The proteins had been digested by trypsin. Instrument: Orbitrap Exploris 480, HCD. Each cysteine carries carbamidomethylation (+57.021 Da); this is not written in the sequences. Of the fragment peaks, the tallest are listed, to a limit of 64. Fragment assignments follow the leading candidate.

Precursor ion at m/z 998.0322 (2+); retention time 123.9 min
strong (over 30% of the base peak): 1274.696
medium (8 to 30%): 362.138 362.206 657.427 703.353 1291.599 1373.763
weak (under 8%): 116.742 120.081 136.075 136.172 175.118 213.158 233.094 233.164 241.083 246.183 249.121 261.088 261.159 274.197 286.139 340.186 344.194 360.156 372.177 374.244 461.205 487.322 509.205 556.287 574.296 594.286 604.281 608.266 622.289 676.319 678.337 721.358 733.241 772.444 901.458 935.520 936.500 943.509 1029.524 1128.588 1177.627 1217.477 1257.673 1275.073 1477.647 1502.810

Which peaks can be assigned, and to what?
y2+ +VK: 246.18
y3+ +Q: 374.24
y4+ +I: 487.32
y6+ +GI: 657.43
y8+ +YD: 935.52
y11+ +PEI: 1274.70
y12+ +V: 1373.76
y13+ +E: 1502.81
b2+ +LF: 261.16
b3+ +T: 362.21
b5+ +ME: 622.29
b6+ +V: 721.36
y11-NH3+: 1257.67
b3-H2O+: 344.19
b5-H2O+: 604.28
b6-H2O+: 703.35
a2+: 233.16
int TM: 233.09
int FT: 249.12
int ME: 261.09
int DGI: 286.14
int PEI: 340.19
int MEV: 360.16
int TME: 362.14
int TMEV: 461.21
int FTME: 509.21
imm F: 120.08
imm Y: 136.08

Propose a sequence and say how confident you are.
* LFTMEVPEIYDGIIQVK, 0.99

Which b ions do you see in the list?
b2, b3, b5 and b6.

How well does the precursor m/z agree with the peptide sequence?
Error +3.2 ppm vs. calculated m/z 998.0290.

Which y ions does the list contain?
y2, y3, y4, y6, y8, y11, y12 and y13.